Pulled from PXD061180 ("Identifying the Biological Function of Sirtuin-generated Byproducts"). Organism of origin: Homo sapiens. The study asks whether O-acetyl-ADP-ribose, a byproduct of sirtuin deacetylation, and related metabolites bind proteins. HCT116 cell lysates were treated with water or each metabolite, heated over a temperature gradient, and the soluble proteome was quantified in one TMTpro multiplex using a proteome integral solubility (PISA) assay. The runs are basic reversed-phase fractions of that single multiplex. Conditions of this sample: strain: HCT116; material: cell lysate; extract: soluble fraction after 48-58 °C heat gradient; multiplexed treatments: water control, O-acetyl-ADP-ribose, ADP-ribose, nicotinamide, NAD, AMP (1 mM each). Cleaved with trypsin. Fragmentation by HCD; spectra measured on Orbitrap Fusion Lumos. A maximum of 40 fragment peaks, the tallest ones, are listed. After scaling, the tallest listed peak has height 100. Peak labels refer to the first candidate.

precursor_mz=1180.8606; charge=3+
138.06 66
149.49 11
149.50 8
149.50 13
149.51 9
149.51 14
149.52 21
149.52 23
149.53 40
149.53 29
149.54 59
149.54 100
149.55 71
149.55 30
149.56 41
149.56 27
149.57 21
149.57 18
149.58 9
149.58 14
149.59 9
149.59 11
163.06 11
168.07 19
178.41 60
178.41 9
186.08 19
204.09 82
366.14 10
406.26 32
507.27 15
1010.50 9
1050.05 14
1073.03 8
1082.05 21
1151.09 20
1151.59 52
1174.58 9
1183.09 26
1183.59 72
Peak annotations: -
Top candidate: no peptide assigned
Neutral mass: 3539.560 Da